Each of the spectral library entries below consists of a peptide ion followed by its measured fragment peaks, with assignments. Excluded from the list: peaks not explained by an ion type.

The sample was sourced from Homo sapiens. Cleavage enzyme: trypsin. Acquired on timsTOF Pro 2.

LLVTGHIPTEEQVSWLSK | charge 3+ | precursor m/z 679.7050
395.205	86	int VTGH
533.302	76	y4
571.295	64	y15+++
620.338	87	y5
621.363	198	b6
674.035	82	prec-NH3+++
719.411	239	y6
734.452	150	b7
847.460	212	y7
962.522	76	y17++
976.506	137	y8
1190.623	72	b11
1303.649	311	y11
1711.858	344	y15
1810.935	999	y16
Match confidence: 99%